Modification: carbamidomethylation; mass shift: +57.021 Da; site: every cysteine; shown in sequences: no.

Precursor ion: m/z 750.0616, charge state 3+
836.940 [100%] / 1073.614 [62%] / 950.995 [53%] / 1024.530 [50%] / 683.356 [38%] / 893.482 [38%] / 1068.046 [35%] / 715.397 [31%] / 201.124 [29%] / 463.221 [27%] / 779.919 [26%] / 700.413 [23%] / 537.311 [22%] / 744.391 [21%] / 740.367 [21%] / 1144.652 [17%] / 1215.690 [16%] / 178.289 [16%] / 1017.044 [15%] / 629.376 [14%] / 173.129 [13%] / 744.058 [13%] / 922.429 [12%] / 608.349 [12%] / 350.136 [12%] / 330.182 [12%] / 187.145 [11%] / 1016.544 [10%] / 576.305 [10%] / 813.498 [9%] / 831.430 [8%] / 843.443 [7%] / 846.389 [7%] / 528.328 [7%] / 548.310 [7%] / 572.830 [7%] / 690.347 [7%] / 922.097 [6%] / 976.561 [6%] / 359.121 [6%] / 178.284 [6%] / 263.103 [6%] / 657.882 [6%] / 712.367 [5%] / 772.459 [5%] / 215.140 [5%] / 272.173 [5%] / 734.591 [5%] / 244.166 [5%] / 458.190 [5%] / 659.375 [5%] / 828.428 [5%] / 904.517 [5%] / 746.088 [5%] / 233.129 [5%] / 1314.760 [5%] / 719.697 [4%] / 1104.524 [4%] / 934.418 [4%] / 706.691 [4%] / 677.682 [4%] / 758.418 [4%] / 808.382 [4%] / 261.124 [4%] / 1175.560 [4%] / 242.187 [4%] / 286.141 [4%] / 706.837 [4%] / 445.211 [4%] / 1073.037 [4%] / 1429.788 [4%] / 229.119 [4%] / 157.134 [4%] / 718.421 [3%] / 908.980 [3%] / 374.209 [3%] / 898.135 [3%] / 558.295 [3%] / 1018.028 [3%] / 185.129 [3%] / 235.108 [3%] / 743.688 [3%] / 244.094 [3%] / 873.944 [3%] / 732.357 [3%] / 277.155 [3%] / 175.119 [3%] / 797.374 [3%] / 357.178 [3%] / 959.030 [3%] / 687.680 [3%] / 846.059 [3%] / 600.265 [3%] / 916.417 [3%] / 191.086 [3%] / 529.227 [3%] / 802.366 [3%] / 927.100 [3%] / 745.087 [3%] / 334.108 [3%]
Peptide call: LSFDINEDVAAPYIATGARPK, secure, 99%
Formula: C101H158N26O32; Calculated mass: 2247.1535 Da; Intensity explained: 77%; Backbone bonds with an ion: 17 of 20; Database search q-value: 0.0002; Neutral mass: 2247.163 Da
Ions assigned: internal-IA-CO = 157.134, a2 = 173.129, internal-IA = 185.129, b2 = 201.124, internal-DI = 229.119, internal-PY-CO = 233.129, internal-SF = 235.108, internal-NE = 244.094, y2 = 244.166, internal-PY = 261.124, internal-FD = 263.103, internal-YI = 277.155, internal-DVA = 286.141, b3-H2O = 330.182, internal-SFD = 350.136, internal-INE = 357.178, internal-NED = 359.121, internal-PYI = 374.209, b4-H2O = 445.211, internal-NEDV = 458.190, b4 = 463.221, y5 = 528.328, y10++ = 537.311, a5 = 548.310, b5-H2O = 558.295, y11++ = 572.830, b5 = 576.305, y12++ = 608.349, y6 = 629.376, y13++ = 657.882, y19+++ = 683.356, b6 = 690.347, y7 = 700.413, y20+++ = 712.367, y14++ = 715.397, p-H2O+++ = 744.058, p-NH3+++ = 744.391, y15++ = 779.919, b7-NH3 = 802.366, y8 = 813.498, y16-NH3++ = 828.428, y16++ = 836.940, y17++ = 893.482, b8-H2O = 916.417, b8 = 934.418, y18++ = 950.995, y9 = 976.561, y19++ = 1024.530, y20++ = 1068.046, y10 = 1073.614, b10 = 1104.524, y11 = 1144.652, b11 = 1175.560, y12 = 1215.690, y13 = 1314.760, y14 = 1429.788

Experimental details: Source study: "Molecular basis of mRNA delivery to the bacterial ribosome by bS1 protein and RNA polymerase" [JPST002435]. Organism: Escherichia coli. The study examines how the 30S ribosomal subunit is recruited to mRNAs by ribosomal protein bS1 and RNA polymerase, combining cryo-EM, single-molecule fluorescence and whole-cell cross-linking mass spectrometry. These runs are peptide size-exclusion fractions of one cross-linked E. coli sample enriched by RNA polymerase (RpoB) pull-down, each injected once or twice. Conditions of this sample: fraction: peptide SEC fraction 8. Protease: trypsin. The instrument in this experiment was Orbitrap Fusion Lumos; ions were fragmented by HCD.